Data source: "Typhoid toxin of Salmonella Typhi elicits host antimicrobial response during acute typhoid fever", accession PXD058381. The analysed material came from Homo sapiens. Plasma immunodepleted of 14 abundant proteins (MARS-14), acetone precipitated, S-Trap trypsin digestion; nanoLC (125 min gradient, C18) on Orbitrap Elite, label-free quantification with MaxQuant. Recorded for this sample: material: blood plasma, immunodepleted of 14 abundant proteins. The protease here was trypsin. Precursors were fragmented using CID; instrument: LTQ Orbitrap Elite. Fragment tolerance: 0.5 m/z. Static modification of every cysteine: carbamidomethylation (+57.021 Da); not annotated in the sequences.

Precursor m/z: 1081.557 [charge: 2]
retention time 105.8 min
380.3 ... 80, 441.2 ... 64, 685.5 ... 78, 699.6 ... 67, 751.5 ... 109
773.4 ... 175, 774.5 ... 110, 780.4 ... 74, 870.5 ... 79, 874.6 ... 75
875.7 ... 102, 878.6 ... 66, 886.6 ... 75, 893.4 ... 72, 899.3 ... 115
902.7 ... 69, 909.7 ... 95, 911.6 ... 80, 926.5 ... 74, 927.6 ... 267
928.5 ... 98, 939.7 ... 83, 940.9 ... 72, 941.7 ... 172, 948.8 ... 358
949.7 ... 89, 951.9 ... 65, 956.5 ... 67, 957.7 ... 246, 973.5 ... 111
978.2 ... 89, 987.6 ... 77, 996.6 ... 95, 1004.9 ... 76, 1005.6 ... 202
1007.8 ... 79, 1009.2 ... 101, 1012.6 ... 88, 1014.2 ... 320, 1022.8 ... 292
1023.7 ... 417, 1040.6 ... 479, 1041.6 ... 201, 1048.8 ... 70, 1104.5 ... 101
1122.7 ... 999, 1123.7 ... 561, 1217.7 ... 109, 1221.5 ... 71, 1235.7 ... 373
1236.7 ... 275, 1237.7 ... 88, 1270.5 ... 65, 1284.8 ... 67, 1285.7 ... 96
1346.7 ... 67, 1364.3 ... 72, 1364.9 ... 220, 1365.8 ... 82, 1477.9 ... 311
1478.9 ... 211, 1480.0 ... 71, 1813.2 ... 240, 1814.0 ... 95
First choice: VAEGTQVLELPFKGDDITMV (probable, 90%)
Elemental formula: C96H156N22O32S | Calculated monoisotopic mass: 2161.0977 Da | Cleavages seen: 8 of 19 | From protein: Antithrombin-III (SERPINC1, P01008) | Position in protein: 295-314 | Precursor neutral mass: 2161.099 Da
Fragment matches: 878.6 (y(8)) | 1122.7 (y(10) +PF) | 1235.7 (y(11) +L) | 1364.9 (y(12) +E) | 1477.9 (y(13) +L) | 996.6 (y(18)(2+)) | 685.5 (b(7)) | 927.6 (b(9) +LE) | 1040.6 (b(10) +L) | 1284.8 (b(12) +PF) | 1813.2 (b(17)) | 957.7 (b(18)(2+) +T) | 1007.8 (y(9)-H2O) | 1104.5 (y(10)-H2O) | 1217.7 (y(11)-H2O) | 1346.7 (y(12)-H2O) | 987.6 (y(18)-H2O(2+)) | 441.2 (b(5)-NH3) | 909.7 (b(9)-H2O) | 1022.8 (b(10)-H2O) | 948.8 (b(18)-H2O(2+)) | 1014.2 (b(19)-H2O(2+)) | 1012.6 (a(10)) | 928.5 (b(9)+i) | 1041.6 (b(10)+i) | 1123.7 (y(10)+i) | 1236.7 (y(11)+i) | 1365.8 (y(12)+i) | 1478.9 (y(13)+i) | 1814.0 (b(17)+i)